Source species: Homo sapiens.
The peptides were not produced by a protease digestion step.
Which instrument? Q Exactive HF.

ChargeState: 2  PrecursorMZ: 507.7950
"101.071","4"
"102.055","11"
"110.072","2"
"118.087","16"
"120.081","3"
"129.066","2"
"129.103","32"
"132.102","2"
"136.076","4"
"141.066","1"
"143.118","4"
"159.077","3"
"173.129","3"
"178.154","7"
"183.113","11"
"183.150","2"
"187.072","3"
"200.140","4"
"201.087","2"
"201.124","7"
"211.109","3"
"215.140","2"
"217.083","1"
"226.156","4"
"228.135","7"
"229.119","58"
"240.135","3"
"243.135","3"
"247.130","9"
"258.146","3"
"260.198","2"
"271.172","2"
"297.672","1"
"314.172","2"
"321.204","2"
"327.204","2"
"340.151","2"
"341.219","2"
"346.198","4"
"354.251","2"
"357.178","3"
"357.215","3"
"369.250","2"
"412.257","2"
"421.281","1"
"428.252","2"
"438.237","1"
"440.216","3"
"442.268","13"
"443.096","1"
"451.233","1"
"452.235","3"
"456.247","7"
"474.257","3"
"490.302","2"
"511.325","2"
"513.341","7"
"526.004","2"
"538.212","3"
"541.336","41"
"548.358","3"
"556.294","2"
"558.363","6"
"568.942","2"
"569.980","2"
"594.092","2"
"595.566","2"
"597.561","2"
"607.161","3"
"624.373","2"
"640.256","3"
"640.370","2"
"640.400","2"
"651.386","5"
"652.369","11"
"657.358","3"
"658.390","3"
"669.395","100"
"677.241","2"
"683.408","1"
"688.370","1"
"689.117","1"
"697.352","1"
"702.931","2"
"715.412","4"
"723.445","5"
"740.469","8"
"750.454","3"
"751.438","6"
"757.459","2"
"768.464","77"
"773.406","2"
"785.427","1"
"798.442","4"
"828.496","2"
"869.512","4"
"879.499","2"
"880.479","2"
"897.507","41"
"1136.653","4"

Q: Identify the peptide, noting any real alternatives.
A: KEALVQVEV (99%)

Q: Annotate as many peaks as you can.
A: {"b6": 669.40, "b7": 768.46, "y2-H2O": 229.12, "b5": 541.34, "b8": 897.51, "y1": 118.09, "b4": 442.27, "Imm-E": 102.06, "b6-NH3": 652.37, "y2": 247.13, "a7": 740.47, "a5": 513.34, "VQ internal": 228.14, "y4-H2O": 456.25, "b7-NH3": 751.44, "b6-H2O": 651.39, "Imm-Q": 101.07, "y3": 346.20, "a8": 869.51, "VQ-CO internal": 200.14, "y4": 474.26, "b2-H2O": 240.14, "b2": 258.15, "QVE internal": 357.18, "b7-H2O": 750.45, "b5²⁺": 271.17, "b8-H2O": 879.50, "b8-NH3": 880.48, "LVQ internal": 341.22, "VQV internal": 327.20, "EA internal": 201.09, "EAL internal": 314.17, "ALVQ internal": 412.26}

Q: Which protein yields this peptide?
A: Transformation/transcription domain-associated protein (TRRAP, Q9Y4A5), residues 2866 to 2874.

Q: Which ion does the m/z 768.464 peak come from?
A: m/z 768.464 is b7: the first 7 residues (KEALVQV), charge 1+.

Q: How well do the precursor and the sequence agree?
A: Computed m/z 507.7951, giving -0.3 ppm error.

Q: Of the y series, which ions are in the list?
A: y1, y2, y3 and y4.